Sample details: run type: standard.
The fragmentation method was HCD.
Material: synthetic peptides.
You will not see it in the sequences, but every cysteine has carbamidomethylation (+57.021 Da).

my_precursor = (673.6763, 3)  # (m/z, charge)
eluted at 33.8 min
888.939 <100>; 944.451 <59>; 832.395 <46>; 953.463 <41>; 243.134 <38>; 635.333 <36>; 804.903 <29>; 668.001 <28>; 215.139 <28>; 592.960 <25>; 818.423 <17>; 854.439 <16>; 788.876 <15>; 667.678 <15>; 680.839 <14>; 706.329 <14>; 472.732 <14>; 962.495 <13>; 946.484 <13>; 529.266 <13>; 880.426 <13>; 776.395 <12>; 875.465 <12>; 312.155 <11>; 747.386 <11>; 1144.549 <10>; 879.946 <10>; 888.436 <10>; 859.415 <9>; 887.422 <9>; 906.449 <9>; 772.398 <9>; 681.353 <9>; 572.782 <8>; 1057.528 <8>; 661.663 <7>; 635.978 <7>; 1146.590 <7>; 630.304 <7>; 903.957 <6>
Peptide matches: {"IELSSEHGFLTVGCREGK": "high"}
Formula: C86H139N25O29S; Monoisotopic mass: 2017.9891 Da; Error: +8.9 ppm; Intensity explained: 62%; Backbone bonds with an ion: 7 of 17; Precursor neutral mass: 2018.007 Da; Residues the ladder does not order: S5-E6, H7-L10, T11-V12, G13-K18
Annotation:
y16^2+	888.94
y17-H2O^2+	944.45
y15^2+	832.40
y17^2+	953.46
b2	243.13
prec-NH3^3+	668.00
a2	215.14
y16^3+	592.96
y14^2+	788.88
prec-H2O^3+	667.68
y12^2+	680.84
y6	706.33
y16-NH3^2+	880.43
y16-H2O^2+	879.95
y8-H2O	888.44
y8	906.45
y17^3+	635.98